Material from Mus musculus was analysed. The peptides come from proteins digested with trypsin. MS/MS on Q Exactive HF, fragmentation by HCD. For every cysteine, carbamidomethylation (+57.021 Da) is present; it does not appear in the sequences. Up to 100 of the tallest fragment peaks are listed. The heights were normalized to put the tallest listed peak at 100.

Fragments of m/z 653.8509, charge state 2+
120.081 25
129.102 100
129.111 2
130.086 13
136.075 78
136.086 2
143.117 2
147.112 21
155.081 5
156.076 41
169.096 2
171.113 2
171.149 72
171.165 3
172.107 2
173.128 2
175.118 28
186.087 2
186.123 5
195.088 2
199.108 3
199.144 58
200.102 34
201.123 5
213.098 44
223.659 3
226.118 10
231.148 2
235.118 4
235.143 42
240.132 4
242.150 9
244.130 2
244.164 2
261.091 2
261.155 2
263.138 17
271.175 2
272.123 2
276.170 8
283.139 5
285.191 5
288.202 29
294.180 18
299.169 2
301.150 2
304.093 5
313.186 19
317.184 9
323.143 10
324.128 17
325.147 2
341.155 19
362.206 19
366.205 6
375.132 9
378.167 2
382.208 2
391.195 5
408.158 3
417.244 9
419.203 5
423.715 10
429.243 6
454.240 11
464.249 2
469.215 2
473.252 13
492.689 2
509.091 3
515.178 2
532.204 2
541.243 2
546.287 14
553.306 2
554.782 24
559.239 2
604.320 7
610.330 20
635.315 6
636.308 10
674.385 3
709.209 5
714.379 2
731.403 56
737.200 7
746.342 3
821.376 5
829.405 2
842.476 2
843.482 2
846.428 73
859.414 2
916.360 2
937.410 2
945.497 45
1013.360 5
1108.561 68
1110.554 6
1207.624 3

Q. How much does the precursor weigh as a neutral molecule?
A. 1305.687 Da, calculated as (m/z − 1.00728) × 2.

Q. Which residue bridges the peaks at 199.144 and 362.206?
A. The residue matching the gap of 163.062 is tyrosine (Y), residue mass 163.063.

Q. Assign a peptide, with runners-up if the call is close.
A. VVYVDGKEEIR, 99%

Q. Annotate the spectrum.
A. 175.118 (y1), 288.202 (y2), 417.244 (y3), 546.287 (y4), 674.385 (y5), 731.403 (y6), 366.205 (y6++), 846.428 (y7), 423.715 (y7++), 945.497 (y8), 473.252 (y8++), 1108.561 (y9), 554.782 (y9++), 1207.624 (y10), 604.320 (y10++), 199.144 (b2), 362.206 (b3), 271.175 (y2-NH3), 714.379 (y6-NH3), 829.405 (y7-NH3), 464.249 (y8-H2O++), 171.149 (a2), 186.123 (GK internal), 235.143 (VY-CO internal), 263.138 (VY internal), 272.123 (VDG internal), 301.150 (DGK internal), 378.167 (YVD internal), 129.111 (imm(R)), 136.075 (imm(Y))

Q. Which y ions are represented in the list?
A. y1, y2, y3, y4, y5, y6, y7, y8, y9 and y10.

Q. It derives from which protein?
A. Fas apoptotic inhibitory molecule 1 (Faim, Q9WUD8), residues 31 to 41.